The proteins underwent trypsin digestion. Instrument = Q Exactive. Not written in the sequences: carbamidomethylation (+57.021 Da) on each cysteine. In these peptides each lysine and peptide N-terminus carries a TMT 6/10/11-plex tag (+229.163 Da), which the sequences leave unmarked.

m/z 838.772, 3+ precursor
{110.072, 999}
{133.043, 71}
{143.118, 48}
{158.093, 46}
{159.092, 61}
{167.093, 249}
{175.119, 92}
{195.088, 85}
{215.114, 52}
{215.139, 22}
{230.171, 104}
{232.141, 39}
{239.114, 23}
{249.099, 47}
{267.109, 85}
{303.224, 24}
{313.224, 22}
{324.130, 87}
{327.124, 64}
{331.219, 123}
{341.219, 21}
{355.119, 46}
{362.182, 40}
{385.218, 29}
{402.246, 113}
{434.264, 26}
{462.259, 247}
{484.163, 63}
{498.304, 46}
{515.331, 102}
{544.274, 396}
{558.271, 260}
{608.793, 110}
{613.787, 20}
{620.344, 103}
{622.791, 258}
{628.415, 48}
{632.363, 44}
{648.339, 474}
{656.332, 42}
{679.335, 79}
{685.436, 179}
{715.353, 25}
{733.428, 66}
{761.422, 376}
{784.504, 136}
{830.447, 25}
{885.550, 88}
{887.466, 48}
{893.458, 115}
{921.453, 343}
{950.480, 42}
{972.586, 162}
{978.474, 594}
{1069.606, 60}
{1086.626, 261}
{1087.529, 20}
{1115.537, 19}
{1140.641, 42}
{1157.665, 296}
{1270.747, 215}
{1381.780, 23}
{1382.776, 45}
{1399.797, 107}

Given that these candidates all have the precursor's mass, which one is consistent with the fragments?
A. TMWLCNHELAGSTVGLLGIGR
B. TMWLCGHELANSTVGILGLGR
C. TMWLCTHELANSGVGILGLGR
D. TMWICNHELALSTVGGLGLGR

B, that is, TMWLCGHELANSTVGILGLGR. Matches (b and y ions) = 14 for A, 23 for B, 12 for C and 9 for D.

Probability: 99%
Identified fragments: y1 = 175.119 | y2 = 232.141 | y4 = 402.246 | y5 = 515.331 | y6 = 628.415 | y7 = 685.436 | y8 = 784.504 | y9 = 885.550 | y10 = 972.586 | y11 = 1086.626 | y12 = 1157.665 | y13 = 1270.747 | y14 = 1399.797 | b1 = 331.219 | b2 = 462.259 | b3 = 648.339 | b4 = 761.422 | b5 = 921.453 | b6 = 978.474 | b7 = 1115.537 | b7^2+ = 558.271 | b8^2+ = 622.791 | b9^2+ = 679.335 | y1-17 = 158.093 | y2-17 = 215.114 | y4-17 = 385.218 | y5-17 = 498.304 | y11-17 = 1069.606 | y12-17 = 1140.641 | y14-18 = 1381.780 | y14-17 = 1382.776 | b8-18^2+ = 613.787 | a1 = 303.224 | a2 = 434.264 | a3 = 620.344 | a4 = 733.428 | a5 = 893.458 | a6 = 950.480 | int(GH-28) = 167.093 | int(GH) = 195.088 | int(HE-28) = 239.114 | int(HE-18) = 249.099 | int(HE) = 267.109 | int(GHE) = 324.130 | int(GILG) = 341.219 | int(CGH) = 355.119 | int(CGHE) = 484.163 | immonium H = 110.072 | immonium C(cam) = 133.043 | immonium W = 159.092 | cleaved tag = 230.171